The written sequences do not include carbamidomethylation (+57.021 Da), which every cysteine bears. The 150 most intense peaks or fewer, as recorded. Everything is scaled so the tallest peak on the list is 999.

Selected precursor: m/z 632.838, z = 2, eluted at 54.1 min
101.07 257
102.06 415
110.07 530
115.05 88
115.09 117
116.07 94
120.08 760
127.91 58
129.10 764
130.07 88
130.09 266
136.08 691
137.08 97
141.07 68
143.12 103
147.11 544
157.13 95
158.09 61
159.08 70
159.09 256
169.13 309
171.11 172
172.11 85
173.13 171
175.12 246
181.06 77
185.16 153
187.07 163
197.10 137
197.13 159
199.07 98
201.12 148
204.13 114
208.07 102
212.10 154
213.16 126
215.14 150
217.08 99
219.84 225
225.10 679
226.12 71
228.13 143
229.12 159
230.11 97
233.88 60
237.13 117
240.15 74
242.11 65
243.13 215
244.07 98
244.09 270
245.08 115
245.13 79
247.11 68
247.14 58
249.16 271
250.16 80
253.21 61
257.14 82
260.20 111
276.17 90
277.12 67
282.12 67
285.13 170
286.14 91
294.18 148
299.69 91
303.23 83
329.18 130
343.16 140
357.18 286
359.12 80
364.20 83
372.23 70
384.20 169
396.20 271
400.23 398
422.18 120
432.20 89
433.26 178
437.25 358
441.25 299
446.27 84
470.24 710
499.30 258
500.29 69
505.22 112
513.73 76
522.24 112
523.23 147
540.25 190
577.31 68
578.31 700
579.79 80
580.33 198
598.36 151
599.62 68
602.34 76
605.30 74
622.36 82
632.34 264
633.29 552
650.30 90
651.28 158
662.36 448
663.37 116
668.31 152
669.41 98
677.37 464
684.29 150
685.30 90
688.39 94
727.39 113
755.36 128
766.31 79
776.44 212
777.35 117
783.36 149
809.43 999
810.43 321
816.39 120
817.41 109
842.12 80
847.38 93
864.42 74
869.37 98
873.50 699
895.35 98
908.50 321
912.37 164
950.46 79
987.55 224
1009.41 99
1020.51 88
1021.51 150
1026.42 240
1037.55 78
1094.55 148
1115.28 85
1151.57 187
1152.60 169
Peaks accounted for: 175.12 [y1]; 400.23 [y4]; 499.30 [y5]; 662.36 [y6]; 809.43 [y7]; 908.50 [y8]; 1037.55 [y9]; 1094.55 [y10]; 1151.57 [y11]; 171.11 [b2]; 228.13 [b3]; 357.18 [b4]; 158.09 [y1-NH3]; 1020.51 [y9-NH3]; 143.12 [a2]; 329.18 [a4]; 226.12 [int(GPA)]; 244.09 [int(GGE)]; 286.14 [int(GEV)]; 343.16 [int(GGEV)]; 102.06 [Imm-E]; 120.08 [Imm-F]; 136.08 [Imm-Y]; 137.08 [Imm-Y 13C]; 663.37 [y6 13C]; 810.43 [y7 13C]
Proposed sequence: LGGEVFYVGPAR
Estimated confidence: confident
Runners-up: -
Modified residues: none
Formula: C59H89N15O16
Theoretical neutral mass: 1263.6612 Da
Share of listed intensity explained: 27%
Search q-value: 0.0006
Protein match: Neurocan core protein (NCAN, O14594)
Location: 258-269
Organism: Homo sapiens
Precursor neutral mass: 1263.661 Da
Order taken from the database: G9-A11

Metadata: Sample origin: Homo sapiens. Sample details: material: medulla oblongata; clinical group: normal. Proteins were subjected to digestion with trypsin. Measured on Q Exactive HF (HCD).